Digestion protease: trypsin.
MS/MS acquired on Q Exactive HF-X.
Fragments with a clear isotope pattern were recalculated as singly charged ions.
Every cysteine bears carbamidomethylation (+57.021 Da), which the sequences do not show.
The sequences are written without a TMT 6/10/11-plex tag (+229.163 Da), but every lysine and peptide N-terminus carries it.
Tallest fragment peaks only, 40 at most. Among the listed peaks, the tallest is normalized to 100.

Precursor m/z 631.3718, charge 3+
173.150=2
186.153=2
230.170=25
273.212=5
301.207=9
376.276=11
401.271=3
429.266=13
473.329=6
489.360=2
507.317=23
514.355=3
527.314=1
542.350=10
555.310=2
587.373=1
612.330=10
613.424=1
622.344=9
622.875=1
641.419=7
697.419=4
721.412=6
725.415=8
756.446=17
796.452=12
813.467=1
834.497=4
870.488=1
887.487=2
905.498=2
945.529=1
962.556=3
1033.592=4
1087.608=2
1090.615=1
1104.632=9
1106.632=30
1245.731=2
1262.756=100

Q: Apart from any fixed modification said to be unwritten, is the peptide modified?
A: No.

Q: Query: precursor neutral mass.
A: 1891.094 Da, the result of (m/z minus 1.00728) times 3.

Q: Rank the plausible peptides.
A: STHGLAILGPENPK
Conf.: confident

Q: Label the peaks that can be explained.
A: cleaved tag 230.170 | y1 376.276 | y2 473.329 | a3 527.314 | b3 555.310 | y3 587.373 | b4 612.330 | a5 697.419 | b5 725.415 | b6 796.452 | y5 813.467 | y6 870.488 | y10-H2O 1262.756

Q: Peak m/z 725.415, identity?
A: What appears at m/z 725.415 is b5, namely the first 5 residues (STHGL), charge 1+.

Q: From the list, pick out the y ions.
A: y1, y2, y3, y5 and y6.

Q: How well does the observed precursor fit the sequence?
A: The calculated m/z equals 631.3717; accordingly, the error equals +0.1 ppm.